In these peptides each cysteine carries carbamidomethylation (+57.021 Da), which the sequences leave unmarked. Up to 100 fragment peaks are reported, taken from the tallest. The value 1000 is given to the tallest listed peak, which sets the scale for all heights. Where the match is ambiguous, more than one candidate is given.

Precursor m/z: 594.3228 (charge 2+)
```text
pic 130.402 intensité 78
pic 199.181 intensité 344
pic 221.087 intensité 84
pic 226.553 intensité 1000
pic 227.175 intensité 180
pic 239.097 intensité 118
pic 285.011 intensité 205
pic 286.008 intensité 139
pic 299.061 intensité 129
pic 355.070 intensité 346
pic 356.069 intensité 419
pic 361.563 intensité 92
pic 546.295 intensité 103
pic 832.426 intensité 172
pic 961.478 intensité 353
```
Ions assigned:
mz,ion
546.295,y5
832.426,y8
961.478,y9
227.175,b2
199.181,a2
Interpretation: IIETNAGNTVR
Reliability: 90%
Modifications: none
Mass error: +0.4 ppm
Share of listed intensity explained: 31%
Source protein: ABC transporter substrate-binding protein (NA23_09000, A0AAI8GDQ4)
Protein positions: 405-415
Peptide ends: one end was not made by the enzyme

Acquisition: Sample source (organism): Fervidobacterium islandicum. Bead-beating protein extraction, short SDS-PAGE migration, single-band excision, cysteine alkylation, trypsin digestion; data-dependent LC-MS/MS on an Orbitrap Exploris 480; spectral-count quantification. Conditions of this sample: strain: H-21; genome: CP126499. The digesting enzyme was trypsin. The data come from Orbitrap Exploris 480.